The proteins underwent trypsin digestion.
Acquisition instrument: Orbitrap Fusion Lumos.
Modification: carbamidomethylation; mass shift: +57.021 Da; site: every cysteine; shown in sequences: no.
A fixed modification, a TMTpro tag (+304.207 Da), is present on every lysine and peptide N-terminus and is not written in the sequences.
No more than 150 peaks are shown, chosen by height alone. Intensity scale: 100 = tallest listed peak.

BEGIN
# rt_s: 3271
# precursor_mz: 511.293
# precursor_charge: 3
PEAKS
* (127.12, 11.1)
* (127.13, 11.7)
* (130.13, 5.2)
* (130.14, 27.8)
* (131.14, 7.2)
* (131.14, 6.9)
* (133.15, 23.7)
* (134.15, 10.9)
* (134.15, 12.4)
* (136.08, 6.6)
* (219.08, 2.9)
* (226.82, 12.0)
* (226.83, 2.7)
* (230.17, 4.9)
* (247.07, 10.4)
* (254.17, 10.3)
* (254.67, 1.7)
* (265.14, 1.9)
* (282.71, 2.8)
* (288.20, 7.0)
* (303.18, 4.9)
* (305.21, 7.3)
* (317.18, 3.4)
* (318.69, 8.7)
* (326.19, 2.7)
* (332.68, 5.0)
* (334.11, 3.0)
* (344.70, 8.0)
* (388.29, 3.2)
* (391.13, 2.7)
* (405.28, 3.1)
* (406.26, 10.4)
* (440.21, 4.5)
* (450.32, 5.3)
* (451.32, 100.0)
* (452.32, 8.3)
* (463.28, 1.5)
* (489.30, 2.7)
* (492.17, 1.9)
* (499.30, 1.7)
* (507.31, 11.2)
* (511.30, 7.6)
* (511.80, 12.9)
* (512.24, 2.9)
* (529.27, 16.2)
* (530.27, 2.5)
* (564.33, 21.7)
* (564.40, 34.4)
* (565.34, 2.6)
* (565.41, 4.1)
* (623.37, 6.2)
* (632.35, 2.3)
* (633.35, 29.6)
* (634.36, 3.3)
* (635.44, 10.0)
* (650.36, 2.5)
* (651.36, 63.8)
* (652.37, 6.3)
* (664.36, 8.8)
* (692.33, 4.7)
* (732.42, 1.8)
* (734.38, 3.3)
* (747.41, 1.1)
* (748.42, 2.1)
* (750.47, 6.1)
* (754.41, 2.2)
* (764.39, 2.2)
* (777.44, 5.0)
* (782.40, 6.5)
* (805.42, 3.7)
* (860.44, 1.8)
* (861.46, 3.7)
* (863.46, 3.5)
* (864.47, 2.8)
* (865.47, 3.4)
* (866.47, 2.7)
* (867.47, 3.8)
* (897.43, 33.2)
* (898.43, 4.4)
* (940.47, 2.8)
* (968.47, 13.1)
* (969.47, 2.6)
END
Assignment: TTGSMDALK
P(correct): 99%
Mods: only the fixed ones | Theoretical neutral mass: 1530.8573 Da | Matched intensity: 73% | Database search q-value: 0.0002 | Stretches of unproven order: none
Assignments:
* 127.12 = reporter ion
* 127.13 = reporter ion
* 130.13 = reporter ion
* 130.14 = reporter ion
* 131.14 = reporter ion
* 131.14 = reporter ion
* 133.15 = reporter ion
* 134.15 = reporter ion
* 134.15 = reporter ion
* 219.08 = int(SM)
* 247.07 = int(MD)
* 282.71 = y2 2+
* 305.21 = intact tag
* 334.11 = int(SMD)
* 391.13 = int(GSMD)
* 406.26 = b1
* 451.32 = y1
* 452.32 = y1 13C
* 489.30 = b2-H2O
* 507.31 = b2
* 564.33 = b3
* 564.40 = y2
* 565.34 = b3 13C
* 565.41 = y2 13C
* 623.37 = a4
* 633.35 = b4-H2O
* 634.36 = b4-H2O 13C
* 635.44 = y3
* 651.36 = b4
* 652.37 = b4 13C
* 750.47 = y4
* 754.41 = a5
* 764.39 = b5-H2O
* 782.40 = b5
* 897.43 = b6
* 898.43 = b6 13C
* 940.47 = a7
* 968.47 = b7
* 969.47 = b7 13C